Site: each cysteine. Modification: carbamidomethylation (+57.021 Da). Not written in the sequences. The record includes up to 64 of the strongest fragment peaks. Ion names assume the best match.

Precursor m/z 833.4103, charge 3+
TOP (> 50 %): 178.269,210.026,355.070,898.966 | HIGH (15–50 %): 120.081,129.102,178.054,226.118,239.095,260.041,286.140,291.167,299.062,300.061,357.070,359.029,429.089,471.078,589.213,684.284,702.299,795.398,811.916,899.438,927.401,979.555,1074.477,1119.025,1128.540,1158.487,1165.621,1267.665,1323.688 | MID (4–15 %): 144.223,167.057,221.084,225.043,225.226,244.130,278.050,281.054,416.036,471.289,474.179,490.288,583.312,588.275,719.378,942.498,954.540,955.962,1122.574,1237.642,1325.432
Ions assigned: [(291.167, "y3"), (979.555, "y9"), (490.288, "y9^2"), (1165.621, "y11"), (583.312, "y11^2"), (1323.688, "y13"), (898.966, "y17^2"), (244.130, "b2"), (474.179, "b4"), (589.213, "b5"), (702.299, "b6"), (927.401, "b8"), (1074.477, "b9"), (588.275, "b10^2"), (129.102, "y1-H2O"), (1119.025, "y21-H2O^2"), (226.118, "b2-H2O"), (684.284, "b6-H2O"), (1158.487, "b10-NH3"), (120.081, "imm. F")]
Leading candidate: DKDDDLPQFTSAGESFNKLVSGK (strong)
Modified residues: none
Formula: C108H168N28O40
Precursor error: +4.7 ppm
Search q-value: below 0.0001
From protein: Cytosol aminopeptidase (Lap3, Q9CPY7)
Position in protein: 44-66
Organism: Mus musculus
Residues whose order the peaks leave open: D1-K2, P7-Q8, S11-A12, G13-E14, S15-V20, S21-K23

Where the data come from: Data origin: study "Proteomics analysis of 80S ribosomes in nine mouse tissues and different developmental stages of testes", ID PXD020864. The sample comes from Mus musculus. Protease for the digest: trypsin. Mass spectrometer Orbitrap Fusion Lumos, fragmentation HCD.